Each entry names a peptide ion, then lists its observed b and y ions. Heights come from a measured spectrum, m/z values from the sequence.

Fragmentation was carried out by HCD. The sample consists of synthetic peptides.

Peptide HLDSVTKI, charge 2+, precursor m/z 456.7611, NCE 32
pic 132.102 / 15 <y1>
pic 251.150 / 100 <b2>
pic 260.197 / 54 <y2>
pic 327.166 / 3 <b6++>
pic 361.245 / 18 <y3>
pic 366.177 / 35 <b3>
pic 391.214 / 6 <b7++>
pic 453.209 / 35 <b4>
pic 460.313 / 2 <y4>
pic 547.345 / 6 <y5>
pic 552.278 / 47 <b5>
pic 653.325 / 55 <b6>
pic 662.372 / 32 <y6>
pic 775.456 / 16 <y7>
pic 781.420 / 11 <b7>

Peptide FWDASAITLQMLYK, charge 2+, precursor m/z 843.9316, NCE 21
pic 147.113 / 14 <y1>
pic 310.176 / 26 <y2>
pic 334.155 / 54 <b2>
pic 423.260 / 11 <y3>
pic 449.182 / 40 <b3>
pic 520.219 / 26 <b4>
pic 554.301 / 20 <y4>
pic 607.251 / 17 <b5>
pic 678.288 / 34 <b6>
pic 682.359 / 29 <y5>
pic 770.397 / 9 <y13++>
pic 791.372 / 31 <b7>
pic 795.443 / 29 <y6>
pic 892.420 / 11 <b8>
pic 896.491 / 100 <y7>
pic 1005.504 / 6 <b9>
pic 1009.575 / 71 <y8>
pic 1080.612 / 49 <y9>
pic 1133.563 / 9 <b10>
pic 1167.644 / 54 <y10>
pic 1238.681 / 23 <y11>
pic 1264.603 / 6 <b11>
pic 1353.708 / 60 <y12>
pic 1377.687 / 6 <b12>

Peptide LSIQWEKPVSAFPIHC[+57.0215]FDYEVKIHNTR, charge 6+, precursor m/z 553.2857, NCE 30
pic 175.119 / 8 <y1>
pic 201.123 / 48 <b2>
pic 264.138 / 16 <y4++>
pic 276.167 / 8 <y2>
pic 289.843 / 3 <y7+++>
pic 314.207 / 1 <b3>
pic 320.680 / 14 <y5++>
pic 384.727 / 27 <y6++>
pic 387.212 / 8 <y9+++>
pic 390.210 / 23 <y3>
pic 434.262 / 47 <y7++>
pic 442.266 / 10 <b4>
pic 491.771 / 2 <b8++>
pic 498.783 / 11 <y8++>
pic 527.268 / 75 <y4>
pic 527.921 / 5 <y12+++>
pic 541.306 / 3 <b9++>
pic 573.607 / 71 <y13+++>
pic 580.315 / 36 <y9++>
pic 611.302 / 11 <y14+++>
pic 620.340 / 2 <b11++>
pic 628.345 / 8 <b5>
pic 637.828 / 14 <y10++>
pic 640.353 / 80 <y5>
pic 643.653 / 100 <y15+++>
pic 692.676 / 22 <y16+++>
pic 711.362 / 22 <y11++>
pic 716.355 / 2 <y17+++>
pic 719.359 / 24 <b18+++>
pic 745.365 / 21 <y18+++>
pic 757.388 / 10 <b6>
pic 768.448 / 33 <y6>
pic 778.388 / 6 <y19+++>
pic 791.378 / 45 <y12++>
pic 810.739 / 25 <y20+++>
pic 859.907 / 53 <y13++>
pic 867.516 / 14 <y7>
pic 916.449 / 6 <y14++>
pic 964.975 / 32 <y15++>
pic 996.559 / 3 <y8>
pic 1038.510 / 3 <y16++>
pic 1117.544 / 10 <y18++>
pic 1159.622 / 5 <y9>
pic 1274.649 / 2 <y10>
pic 1421.717 / 2 <y11>

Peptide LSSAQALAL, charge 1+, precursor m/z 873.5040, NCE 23
pic 203.139 / 1 <y2>
pic 359.193 / 2 <b4>
pic 487.251 / 17 <b5>
pic 515.319 / 11 <y5>
pic 558.288 / 63 <b6>
pic 586.356 / 2 <y6>
pic 671.372 / 91 <b7>
pic 673.388 / 3 <y7>
pic 742.409 / 100 <b8>

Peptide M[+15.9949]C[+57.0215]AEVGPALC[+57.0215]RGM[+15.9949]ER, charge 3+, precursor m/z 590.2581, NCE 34
pic 175.119 / 16 <y1>
pic 304.162 / 2 <y2>
pic 308.073 / 35 <b2>
pic 379.110 / 24 <b3>
pic 412.679 / 1 <y6++>
pic 469.221 / 2 <y7++>
pic 504.739 / 2 <y8++>
pic 508.153 / 10 <b4>
pic 553.266 / 20 <y9++>
pic 581.776 / 100 <y10++>
pic 607.221 / 1 <b5>
pic 631.311 / 56 <y11++>
pic 695.832 / 59 <y12++>
pic 731.350 / 74 <y13++>
pic 811.366 / 16 <y14++>

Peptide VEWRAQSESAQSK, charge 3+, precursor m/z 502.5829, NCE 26
pic 147.113 / 1 <y1>
pic 229.118 / 18 <b2>
pic 234.145 / 3 <y2>
pic 385.701 / 2 <b6++>
pic 433.241 / 1 <y4>
pic 520.273 / 7 <y5>
pic 546.276 / 4 <y10++>
pic 639.315 / 100 <y11++>
pic 649.315 / 2 <y6>
pic 703.837 / 44 <y12++>
pic 736.347 / 4 <y7>

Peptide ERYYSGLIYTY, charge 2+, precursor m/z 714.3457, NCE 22
pic 182.081 / 19 <y1>
pic 283.129 / 76 <y2>
pic 286.151 / 1 <b2>
pic 435.211 / 6 <b7++>
pic 446.192 / 31 <y3>
pic 491.753 / 18 <b8++>
pic 559.276 / 9 <y4>
pic 573.285 / 22 <b9++>
pic 612.278 / 4 <b4>
pic 623.809 / 39 <b10++>
pic 699.310 / 3 <b5>
pic 756.331 / 3 <b6>
pic 869.415 / 31 <b7>
pic 982.499 / 100 <b8>
pic 1145.563 / 59 <b9>
pic 1246.610 / 11 <b10>